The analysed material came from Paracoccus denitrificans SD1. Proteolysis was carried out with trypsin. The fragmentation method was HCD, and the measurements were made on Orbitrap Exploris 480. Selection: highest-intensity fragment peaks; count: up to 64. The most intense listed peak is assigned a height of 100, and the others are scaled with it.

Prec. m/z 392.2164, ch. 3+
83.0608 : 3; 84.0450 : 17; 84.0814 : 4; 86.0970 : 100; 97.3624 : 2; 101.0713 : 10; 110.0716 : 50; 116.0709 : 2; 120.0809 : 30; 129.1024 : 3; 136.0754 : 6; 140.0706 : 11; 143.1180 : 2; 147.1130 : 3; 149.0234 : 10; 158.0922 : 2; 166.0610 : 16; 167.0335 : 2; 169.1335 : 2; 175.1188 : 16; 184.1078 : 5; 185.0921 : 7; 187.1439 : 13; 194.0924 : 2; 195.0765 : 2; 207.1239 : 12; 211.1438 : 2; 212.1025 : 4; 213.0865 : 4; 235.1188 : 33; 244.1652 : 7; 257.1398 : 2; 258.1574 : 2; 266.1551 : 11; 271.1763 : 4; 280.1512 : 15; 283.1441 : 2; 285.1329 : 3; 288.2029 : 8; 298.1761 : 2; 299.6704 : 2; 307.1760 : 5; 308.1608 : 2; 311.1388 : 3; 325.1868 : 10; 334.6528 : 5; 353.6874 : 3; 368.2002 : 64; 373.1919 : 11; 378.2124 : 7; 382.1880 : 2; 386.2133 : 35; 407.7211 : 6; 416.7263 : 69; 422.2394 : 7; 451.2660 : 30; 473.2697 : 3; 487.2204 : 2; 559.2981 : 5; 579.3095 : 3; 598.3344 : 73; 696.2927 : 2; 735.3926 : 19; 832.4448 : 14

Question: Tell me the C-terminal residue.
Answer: Arginine, symbol R.

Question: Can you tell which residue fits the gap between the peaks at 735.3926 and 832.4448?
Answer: Observed 97.0522, residue mass 97.0528, matched to proline (P).

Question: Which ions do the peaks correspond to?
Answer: 175.1188 (y1 +R); 288.2029 (y2 +L); 451.2660 (y3 +Y); 598.3344 (y4 +F); 299.6704 (y4(2+)); 735.3926 (y5 +H); 368.2002 (y5(2+)); 832.4448 (y6 +P); 416.7263 (y6(2+)); 473.2697 (y7(2+) +I); 158.0922 (y1-NH3); 271.1763 (y2-NH3); 212.1025 (b2-H2O); 213.0865 (b2-NH3); 325.1868 (b3-H2O); 422.2394 (b4-H2O); 559.2981 (b5-H2O); 280.1512 (b5-H2O(2+)); 353.6874 (b6-H2O(2+)); 101.0713 (a1); 386.2133 (prec-H2O(3+)); 207.1239 (internal PH-CO); 211.1438 (internal IP); 235.1188 (internal PH); 257.1398 (internal HF-CO); 283.1441 (internal FY-CO); 285.1329 (internal HF); 311.1388 (internal FY); 382.1880 (internal PHF); 84.0450 (Imm-Q-NH3); 86.0970 (Imm-L/I); 110.0716 (Imm-H); 120.0809 (Imm-F); 136.0754 (Imm-Y)

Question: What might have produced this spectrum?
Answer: {"QTIPHFYLR": 0.99}

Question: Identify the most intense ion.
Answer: mz=86.0970; ion=Imm-L/I; description=the immonium ion of leucine or isoleucine

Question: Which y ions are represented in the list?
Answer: y1, y2, y3, y4, y5, y6 and y7.